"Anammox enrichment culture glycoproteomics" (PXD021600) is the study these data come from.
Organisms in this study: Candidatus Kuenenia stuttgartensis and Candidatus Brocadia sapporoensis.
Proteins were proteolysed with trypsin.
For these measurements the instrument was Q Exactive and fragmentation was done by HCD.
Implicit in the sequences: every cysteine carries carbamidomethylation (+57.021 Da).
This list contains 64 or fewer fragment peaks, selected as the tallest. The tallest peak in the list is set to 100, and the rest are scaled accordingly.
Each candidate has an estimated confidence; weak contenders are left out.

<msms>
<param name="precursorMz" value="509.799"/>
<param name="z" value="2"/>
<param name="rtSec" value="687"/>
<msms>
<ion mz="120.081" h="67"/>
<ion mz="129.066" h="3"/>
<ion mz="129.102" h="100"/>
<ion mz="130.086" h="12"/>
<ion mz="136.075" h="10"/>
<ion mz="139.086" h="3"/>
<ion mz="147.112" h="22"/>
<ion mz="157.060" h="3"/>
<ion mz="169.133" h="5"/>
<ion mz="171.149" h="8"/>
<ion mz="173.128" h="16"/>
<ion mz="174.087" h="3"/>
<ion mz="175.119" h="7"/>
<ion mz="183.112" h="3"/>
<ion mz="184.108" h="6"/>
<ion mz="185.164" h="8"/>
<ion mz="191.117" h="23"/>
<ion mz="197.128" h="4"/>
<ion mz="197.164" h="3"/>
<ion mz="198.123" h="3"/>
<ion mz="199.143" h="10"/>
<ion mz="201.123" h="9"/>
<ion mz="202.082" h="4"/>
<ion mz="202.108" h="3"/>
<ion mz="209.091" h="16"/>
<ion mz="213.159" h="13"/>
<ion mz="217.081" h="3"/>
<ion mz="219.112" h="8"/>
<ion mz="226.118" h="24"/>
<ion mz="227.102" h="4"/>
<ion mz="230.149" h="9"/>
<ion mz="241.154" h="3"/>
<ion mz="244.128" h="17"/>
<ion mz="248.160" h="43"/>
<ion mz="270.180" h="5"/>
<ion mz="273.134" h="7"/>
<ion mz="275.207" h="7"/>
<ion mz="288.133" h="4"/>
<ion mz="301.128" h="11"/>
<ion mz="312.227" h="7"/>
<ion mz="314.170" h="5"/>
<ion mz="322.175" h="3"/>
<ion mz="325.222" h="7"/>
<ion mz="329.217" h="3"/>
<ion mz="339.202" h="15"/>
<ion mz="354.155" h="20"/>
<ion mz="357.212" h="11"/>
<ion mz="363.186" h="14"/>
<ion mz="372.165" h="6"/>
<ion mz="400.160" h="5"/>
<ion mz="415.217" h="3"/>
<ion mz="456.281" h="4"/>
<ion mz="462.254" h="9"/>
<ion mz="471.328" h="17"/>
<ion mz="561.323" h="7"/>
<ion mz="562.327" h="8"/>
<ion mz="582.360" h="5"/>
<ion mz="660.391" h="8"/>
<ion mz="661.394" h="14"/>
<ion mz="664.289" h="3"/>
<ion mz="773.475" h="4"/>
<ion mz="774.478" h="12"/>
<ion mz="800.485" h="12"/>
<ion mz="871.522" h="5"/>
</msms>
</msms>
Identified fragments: 129.10 y1-H2O, 120.08 immonium F, 191.12 a2, 147.11 y1, 471.33 y4, 130.09 y1-NH3, 800.49 y7, 219.11 b2, 325.22 int(PVK), 275.21 y2, 582.36 y5-H2O, 871.52 y8, 288.13 b3-H2O
Best match: FASIEPVKK
Assignment confidence: 0.99
PTMs: none | Elemental formula: C48H79N11O13 | Explained intensity: 40% | Cleavages seen: 5 of 8 | Observed mass: 1017.583 Da | Stretches of unproven order: S3-E5, P6-V7